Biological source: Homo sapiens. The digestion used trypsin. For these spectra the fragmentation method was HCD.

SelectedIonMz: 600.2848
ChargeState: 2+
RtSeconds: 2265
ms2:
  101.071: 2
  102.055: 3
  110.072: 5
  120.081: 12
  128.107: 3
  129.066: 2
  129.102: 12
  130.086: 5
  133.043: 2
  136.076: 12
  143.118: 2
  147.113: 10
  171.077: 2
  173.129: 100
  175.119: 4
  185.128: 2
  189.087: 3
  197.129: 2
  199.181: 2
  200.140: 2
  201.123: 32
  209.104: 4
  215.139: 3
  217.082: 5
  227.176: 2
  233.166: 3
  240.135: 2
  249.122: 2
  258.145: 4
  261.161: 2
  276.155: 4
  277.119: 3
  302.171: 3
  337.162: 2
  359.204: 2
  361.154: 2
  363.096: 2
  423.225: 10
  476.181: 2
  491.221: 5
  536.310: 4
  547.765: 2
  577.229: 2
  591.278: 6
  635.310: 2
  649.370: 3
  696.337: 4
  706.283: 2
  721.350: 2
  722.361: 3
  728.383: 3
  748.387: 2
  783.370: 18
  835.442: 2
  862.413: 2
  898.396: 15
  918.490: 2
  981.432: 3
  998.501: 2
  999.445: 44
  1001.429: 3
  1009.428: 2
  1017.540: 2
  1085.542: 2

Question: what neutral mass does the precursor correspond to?
1198.555 Da, from (m/z − 1.00728) × 2.

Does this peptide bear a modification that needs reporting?
Yes, specifically carbamidomethylation on C6.

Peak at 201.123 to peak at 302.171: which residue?
Gap: 101.048 | Match: threonine (T) | Residue mass: 101.048

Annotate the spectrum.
{"102.06": "imm. E", "120.08": "imm. F", "129.10": "y1-H2O", "130.09": "y1-NH3", "133.04": "imm. C(cam)", "147.11": "y1", "173.13": "a2", "189.09": "int. TD-CO", "197.13": "int. LT-H2O", "201.12": "b2", "215.14": "int. LT", "217.08": "int. TD", "233.17": "int. LF-CO", "249.12": "int. FE-CO", "258.15": "y2-H2O", "261.16": "int. LF", "276.16": "y2", "277.12": "int. FE", "302.17": "b3", "361.15": "int. SC[Carbamidomethyl]L", "363.10": "int. DSC[Carbamidomethyl]", "423.23": "y3", "476.18": "int. DSC[Carbamidomethyl]L", "491.22": "y8-H2O++", "536.31": "y4", "547.77": "y9-H2O++", "591.28": "precursor-H2O++", "696.34": "y5", "783.37": "y6", "898.40": "y7", "981.43": "y8-H2O", "999.45": "y8"}

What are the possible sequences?
#1 SLTDSC[Carbamidomethyl]LFEK (0.99)

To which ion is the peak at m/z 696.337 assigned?
m/z 696.337 is identified as y5, representing the last 5 residues (CLFEK), charge 1+.